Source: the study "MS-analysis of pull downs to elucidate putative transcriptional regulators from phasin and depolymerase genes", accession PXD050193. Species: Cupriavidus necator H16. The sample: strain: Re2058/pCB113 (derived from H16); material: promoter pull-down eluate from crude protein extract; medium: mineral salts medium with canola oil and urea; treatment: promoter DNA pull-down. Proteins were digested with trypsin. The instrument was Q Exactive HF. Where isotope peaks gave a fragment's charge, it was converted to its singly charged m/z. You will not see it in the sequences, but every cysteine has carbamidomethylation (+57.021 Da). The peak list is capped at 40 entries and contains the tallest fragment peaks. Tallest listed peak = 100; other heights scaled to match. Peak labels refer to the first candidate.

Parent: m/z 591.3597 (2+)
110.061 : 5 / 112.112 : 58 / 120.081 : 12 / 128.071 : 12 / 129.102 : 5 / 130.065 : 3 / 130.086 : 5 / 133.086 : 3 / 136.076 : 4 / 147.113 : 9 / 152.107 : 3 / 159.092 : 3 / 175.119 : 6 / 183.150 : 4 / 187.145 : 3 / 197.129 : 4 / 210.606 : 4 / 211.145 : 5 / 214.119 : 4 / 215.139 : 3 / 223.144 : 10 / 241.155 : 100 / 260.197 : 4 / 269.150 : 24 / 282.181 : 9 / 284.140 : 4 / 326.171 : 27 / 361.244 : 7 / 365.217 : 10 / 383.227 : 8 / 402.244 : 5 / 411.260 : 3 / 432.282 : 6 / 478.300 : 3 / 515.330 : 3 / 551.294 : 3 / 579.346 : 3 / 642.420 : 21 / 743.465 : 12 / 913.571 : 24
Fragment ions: y1 (147.113) | y2 (260.197) | y3 (361.244) | y4 (432.282) | y6 (642.420) | y7 (743.465) | y9 (913.571) | b2 (269.150) | b3 (326.171) | y1-H2O (129.102) | y1-NH3 (130.086) | a1 (128.071) | a2 (241.155) | internal PL-CO (183.150) | internal LT-CO (187.145) | internal LT-H2O (197.129) | internal PL (211.145) | internal LT (215.139) | internal PLA (282.181) | internal TPLA (383.227)
Sequence: (+26.02)-ELGLTPLATIK
Match confidence: fairly confident
Other candidates: nothing close
Modified residues: an acetaldehyde adduct on the N-terminus
Monoisotopic mass: 1180.7067 Da
Share of listed intensity explained: 66%
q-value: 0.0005
Protein match: Acetyl-CoA acetyltransferase (phaA, P14611)
Organism: Cupriavidus necator